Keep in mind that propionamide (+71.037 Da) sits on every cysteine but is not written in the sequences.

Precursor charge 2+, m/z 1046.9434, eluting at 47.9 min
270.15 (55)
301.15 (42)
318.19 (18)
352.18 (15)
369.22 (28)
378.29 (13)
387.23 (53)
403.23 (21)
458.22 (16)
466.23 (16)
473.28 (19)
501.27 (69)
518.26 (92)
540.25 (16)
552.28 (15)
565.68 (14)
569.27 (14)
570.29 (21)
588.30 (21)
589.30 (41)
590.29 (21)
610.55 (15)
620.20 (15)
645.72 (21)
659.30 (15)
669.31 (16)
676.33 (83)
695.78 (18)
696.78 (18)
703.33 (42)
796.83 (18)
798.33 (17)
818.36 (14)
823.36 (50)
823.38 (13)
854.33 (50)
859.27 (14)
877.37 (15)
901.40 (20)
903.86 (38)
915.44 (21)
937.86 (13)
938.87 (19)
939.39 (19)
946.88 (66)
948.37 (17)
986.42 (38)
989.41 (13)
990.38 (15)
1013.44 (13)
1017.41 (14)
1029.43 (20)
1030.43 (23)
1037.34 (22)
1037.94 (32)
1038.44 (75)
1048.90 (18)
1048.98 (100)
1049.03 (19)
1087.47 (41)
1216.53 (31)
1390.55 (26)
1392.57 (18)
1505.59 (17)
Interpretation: SISVNSDCETYM[+15.9949]SADDLR
ID confidence: very high
Next best: none
Chemical formula: C83H133N23O36S2
Theoretical neutral mass: 2091.8725 Da
Mass error: -0.1 ppm
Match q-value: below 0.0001
Protein's organism: Homo sapiens
Neutral mass: 2091.872 Da
Termini: one end was not made by the enzyme
Order taken from the database: S1-I2, S3-V4, D16-R18
Peak labels:
270.15 (55) = b3-H2O
301.15 (42) = internal SVN
318.19 (18) = n/a
352.18 (15) = n/a
369.22 (28) = n/a
378.29 (13) = n/a
387.23 (53) = b4
403.23 (21) = y3
458.22 (16) = n/a
466.23 (16) = n/a
473.28 (19) = n/a
501.27 (69) = b5
518.26 (92) = y4
540.25 (16) = n/a
552.28 (15) = n/a
565.68 (14) = n/a
569.27 (14) = n/a
570.29 (21) = b6-H2O
588.30 (21) = b6
589.30 (41) = y5
590.29 (21) = n/a
610.55 (15) = n/a
620.20 (15) = n/a
645.72 (21) = n/a
659.30 (15) = y6-NH3
669.31 (16) = n/a
676.33 (83) = y6
695.78 (18) = y11++
696.78 (18) = n/a
703.33 (42) = b7
796.83 (18) = y13++
798.33 (17) = n/a
818.36 (14) = n/a
823.36 (50) = y7
823.38 (13) = n/a
854.33 (50) = n/a
859.27 (14) = n/a
877.37 (15) = b8
901.40 (20) = n/a
903.86 (38) = n/a
915.44 (21) = n/a
937.86 (13) = n/a
938.87 (19) = n/a
939.39 (19) = n/a
946.88 (66) = y16++
948.37 (17) = n/a
986.42 (38) = y8
989.41 (13) = n/a
990.38 (15) = n/a
1013.44 (13) = n/a
1017.41 (14) = n/a
1029.43 (20) = n/a
1030.43 (23) = n/a
1037.34 (22) = n/a
1037.94 (32) = precursor-H2O++
1038.44 (75) = precursor-NH3++
1048.90 (18) = n/a
1048.98 (100) = n/a
1049.03 (19) = n/a
1087.47 (41) = y9
1216.53 (31) = y10
1390.55 (26) = y11
1392.57 (18) = n/a
1505.59 (17) = y12

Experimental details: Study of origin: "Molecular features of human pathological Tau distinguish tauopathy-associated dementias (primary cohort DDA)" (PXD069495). Origin (species): Homo sapiens. Proteins were proteolysed with trypsin. Source instrument: timsTOF Pro.